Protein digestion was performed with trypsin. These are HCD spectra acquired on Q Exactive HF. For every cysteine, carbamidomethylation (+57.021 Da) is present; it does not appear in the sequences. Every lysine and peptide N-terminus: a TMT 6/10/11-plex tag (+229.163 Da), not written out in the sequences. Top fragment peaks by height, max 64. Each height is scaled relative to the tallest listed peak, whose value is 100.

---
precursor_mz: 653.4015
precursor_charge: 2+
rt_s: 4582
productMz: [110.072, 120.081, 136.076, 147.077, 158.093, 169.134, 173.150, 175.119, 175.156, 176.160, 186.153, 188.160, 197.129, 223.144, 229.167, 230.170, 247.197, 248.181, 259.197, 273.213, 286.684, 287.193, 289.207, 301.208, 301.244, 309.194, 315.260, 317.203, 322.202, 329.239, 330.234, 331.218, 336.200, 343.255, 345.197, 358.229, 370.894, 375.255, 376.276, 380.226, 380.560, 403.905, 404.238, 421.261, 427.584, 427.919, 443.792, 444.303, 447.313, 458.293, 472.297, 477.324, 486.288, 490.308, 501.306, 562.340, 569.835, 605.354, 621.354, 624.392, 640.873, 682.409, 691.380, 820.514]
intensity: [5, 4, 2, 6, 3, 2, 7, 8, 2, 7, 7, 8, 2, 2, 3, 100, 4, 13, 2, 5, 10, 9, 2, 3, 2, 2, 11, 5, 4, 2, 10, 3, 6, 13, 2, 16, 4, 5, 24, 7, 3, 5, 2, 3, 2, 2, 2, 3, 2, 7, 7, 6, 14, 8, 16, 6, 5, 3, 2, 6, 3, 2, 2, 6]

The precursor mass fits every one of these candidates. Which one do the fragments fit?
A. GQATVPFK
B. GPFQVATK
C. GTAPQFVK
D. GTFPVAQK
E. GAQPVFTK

Choose E, GAQPVFTK.

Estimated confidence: confident, 99%
Peak labels:
ion	m/z
imm(F)	120.081
intact tag	230.170
a1	259.197
b1	287.193
a2	330.234
b2	358.229
y1	376.276
a3	458.293
y2	477.324
b3	486.288
y7-H2O^2	501.306
y3	624.392
b5	682.409
y5	820.514